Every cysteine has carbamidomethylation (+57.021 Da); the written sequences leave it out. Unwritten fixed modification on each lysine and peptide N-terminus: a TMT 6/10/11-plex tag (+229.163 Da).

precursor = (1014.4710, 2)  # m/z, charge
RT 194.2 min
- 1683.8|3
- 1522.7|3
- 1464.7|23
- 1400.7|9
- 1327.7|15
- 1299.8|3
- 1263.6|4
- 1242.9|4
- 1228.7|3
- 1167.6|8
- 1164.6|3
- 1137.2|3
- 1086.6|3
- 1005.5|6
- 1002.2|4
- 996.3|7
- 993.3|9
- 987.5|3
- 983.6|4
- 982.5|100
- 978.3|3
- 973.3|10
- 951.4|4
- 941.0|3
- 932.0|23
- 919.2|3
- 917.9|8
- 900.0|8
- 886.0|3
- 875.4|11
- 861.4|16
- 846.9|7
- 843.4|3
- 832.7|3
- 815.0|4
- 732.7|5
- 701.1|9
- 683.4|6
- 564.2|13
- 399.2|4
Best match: DSSLGGDYM[+15.9949]GVHPMGLF, confident, 99%
Modified residues: oxidation on M9
Molecular formula: C86[13C]4H135N20[15N]O28S2
Monoisotopic mass: 2026.9331 Da
Mass error: -2.8 ppm
Cleavages seen: 8 of 16
From protein: Bile acid-CoA:amino acid N-acyltransferase (Baat, Q63276)
Residues: 63-79
Observed mass: 2026.927 Da
Termini: one end was not made by the enzyme
Residues whose order the peaks leave open: S2-D7, Y8-G10, P13-M14
Annotated peaks: 564.2 -> y5 | 701.1 -> y6 | 1167.6 -> y10 | 1683.8 -> y16 | 861.4 -> b7 | 1228.7 -> b10 | 1327.7 -> b11 | 1464.7 -> b12 | 846.9 -> b14++ | 875.4 -> b15++ | 932.0 -> b16++ | 683.4 -> y6-H2O | 843.4 -> b7-H2O | 1299.8 -> a11 | 1005.5 -> parent-H2O++

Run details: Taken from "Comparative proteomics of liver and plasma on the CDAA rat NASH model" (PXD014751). Biological source: Rattus norvegicus. Conditions of this sample: strain: Han Wistar (RjHan:WI); time: 12 weeks on diet; diet: CDAA and CSAA animals mixed in one TMT plex. Protease: trypsin. Acquired on Orbitrap Fusion Lumos with CID. The fragment scans are low resolution (about ±0.5 m/z).